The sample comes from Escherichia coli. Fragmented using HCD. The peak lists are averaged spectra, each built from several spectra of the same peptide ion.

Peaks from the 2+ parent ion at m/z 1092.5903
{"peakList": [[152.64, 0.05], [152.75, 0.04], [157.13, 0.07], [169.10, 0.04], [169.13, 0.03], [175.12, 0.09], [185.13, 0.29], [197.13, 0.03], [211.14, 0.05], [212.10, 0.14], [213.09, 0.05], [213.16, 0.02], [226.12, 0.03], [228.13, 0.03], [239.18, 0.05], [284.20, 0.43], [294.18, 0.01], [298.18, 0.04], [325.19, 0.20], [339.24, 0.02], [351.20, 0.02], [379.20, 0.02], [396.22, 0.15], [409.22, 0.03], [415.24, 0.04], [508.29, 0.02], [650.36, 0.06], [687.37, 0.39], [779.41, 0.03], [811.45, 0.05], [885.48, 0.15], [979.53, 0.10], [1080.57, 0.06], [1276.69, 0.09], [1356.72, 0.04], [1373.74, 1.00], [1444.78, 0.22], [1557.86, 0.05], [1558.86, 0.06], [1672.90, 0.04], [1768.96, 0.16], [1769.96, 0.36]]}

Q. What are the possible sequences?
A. AIVMPN[+0.9840]LAPPVTTVEAAVAYR, 0.99

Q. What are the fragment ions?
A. 157.13 = a(2)+ | 169.10 = int. AP | 169.13 = int. PV-CO | 175.12 = y(1)+ | 185.13 = b(2)+ | 197.13 = int. PV | 213.09 = int. PN[+0.9840] | 213.16 = int. IV | 284.20 = b(3)+ | 294.18 = int. PPV | 298.18 = int. PVT | 409.22 = y(3)+ | 415.24 = b(4)+ | 508.29 = y(4)+ | 650.36 = y(6)+ | 687.37 = y(13)++ | 779.41 = y(7)+ | 811.45 = b(8)+ | 885.48 = y(17)++ | 1080.57 = y(10)+ | 1276.69 = y(12)+ | 1356.72 = y(13)-NH3+ | 1373.74 = y(13)+ | 1444.78 = y(14)+ | 1557.86 = y(15)+ | 1558.86 = y(15)+ M+1 | 1672.90 = y(16)+ | 1769.96 = y(17)+

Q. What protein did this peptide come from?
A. Dihydroorotase (pyrC, P05020), residues 40 to 60.

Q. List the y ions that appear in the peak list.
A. y1, y3, y4, y6, y7, y10, y12, y13, y14, y15, y16 and y17.